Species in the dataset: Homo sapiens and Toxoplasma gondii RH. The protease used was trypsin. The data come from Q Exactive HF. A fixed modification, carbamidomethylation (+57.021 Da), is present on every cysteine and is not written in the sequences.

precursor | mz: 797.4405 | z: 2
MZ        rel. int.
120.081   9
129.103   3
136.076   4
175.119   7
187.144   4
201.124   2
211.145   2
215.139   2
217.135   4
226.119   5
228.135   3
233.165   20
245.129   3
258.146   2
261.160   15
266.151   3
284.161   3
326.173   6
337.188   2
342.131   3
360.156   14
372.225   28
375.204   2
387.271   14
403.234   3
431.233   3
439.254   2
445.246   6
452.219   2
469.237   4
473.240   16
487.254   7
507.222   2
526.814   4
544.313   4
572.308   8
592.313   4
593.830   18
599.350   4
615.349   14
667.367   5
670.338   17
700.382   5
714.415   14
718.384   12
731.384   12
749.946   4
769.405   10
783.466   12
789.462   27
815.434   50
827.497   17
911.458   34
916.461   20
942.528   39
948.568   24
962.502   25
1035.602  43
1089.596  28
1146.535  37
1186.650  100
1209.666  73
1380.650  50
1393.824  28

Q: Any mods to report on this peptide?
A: No, none.

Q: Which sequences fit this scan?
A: FIFPFDLVKDPQK
Certainty: very high

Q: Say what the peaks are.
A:
  1186.65 y10+
  942.53 y8+
  1089.60 y9+
  372.23 y3+
  233.17 a2+
  593.83 y10++
  827.50 y7+
  473.24 internal-PFDL
  261.16 b2+
  615.35 y5+
  714.42 y6+
  360.16 internal-PFD
  120.08 imm F
  572.31 internal-PFDLV
  487.25 y4+
  667.37 y11++
  469.24 y4-H2O+
  129.10 y1-H2O+
  507.22 internal-FPFD
  258.15 y2-NH3+

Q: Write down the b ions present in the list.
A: b2.

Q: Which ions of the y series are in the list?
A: y3, y4, y5, y6, y7, y8, y9, y10 and y11.

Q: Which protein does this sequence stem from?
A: Rhoptry protein ROP2A (BN1205_030050, B9QMZ2, Toxoplasma gondii), residues 336 to 348.